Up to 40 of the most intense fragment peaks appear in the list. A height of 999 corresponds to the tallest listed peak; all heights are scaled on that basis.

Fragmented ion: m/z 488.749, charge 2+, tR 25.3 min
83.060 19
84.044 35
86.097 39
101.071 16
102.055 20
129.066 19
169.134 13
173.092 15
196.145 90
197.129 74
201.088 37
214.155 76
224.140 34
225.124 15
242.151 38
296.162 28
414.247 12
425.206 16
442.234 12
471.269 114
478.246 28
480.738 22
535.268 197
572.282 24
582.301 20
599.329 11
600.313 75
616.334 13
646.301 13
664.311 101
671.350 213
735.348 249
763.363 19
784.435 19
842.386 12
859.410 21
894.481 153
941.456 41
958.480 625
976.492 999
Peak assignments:
| m/z | ion |
|---|---|
| 478.246 | y4 |
| 535.268 | y5 |
| 664.311 | y6 |
| 735.348 | y7 |
| 242.151 | b2 |
| 442.234 | b4 |
| 859.410 | b8 |
| 414.247 | y4-CH4SO |
| 471.269 | y5-CH4SO |
| 600.313 | y6-CH4SO |
| 646.301 | y6-H2O |
| 671.350 | y7-CH4SO |
| 784.435 | y8-CH4SO |
| 224.140 | b2-H2O |
| 225.124 | b2-NH3 |
| 296.162 | b3-NH3 |
| 425.206 | b4-NH3 |
| 842.386 | b8-NH3 |
| 101.071 | a1 |
| 214.155 | a2 |
| 976.492 | precursor |
| 84.044 | imm E-H2O |
| 86.097 | imm L/I |
| 102.055 | imm E |
Best candidate: QLAEGGRM[+15.9949]V
How sure: 0.99
Modifications: oxidation on M8
Cleavages seen: 5 of 8
From protein: RNA cytosine C(5)-methyltransferase NSUN2 (NSUN2, Q08J23)
Protein positions: 309-317
Taxon: Homo sapiens
Measured neutral mass: 975.483 Da

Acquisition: In terms of species, the sample is from Homo sapiens. Experimental condition: run type: fraction series; strain: SK-N-MC expressing HLA-A*02:01; material: cells; health: Ewing sarcoma; treatment: untreated; extract: HLA class I peptides (bb7.2 immunoprecipitation); fraction: 3. No protease was added before measurement. Measurements were performed with Orbitrap Fusion as the instrument.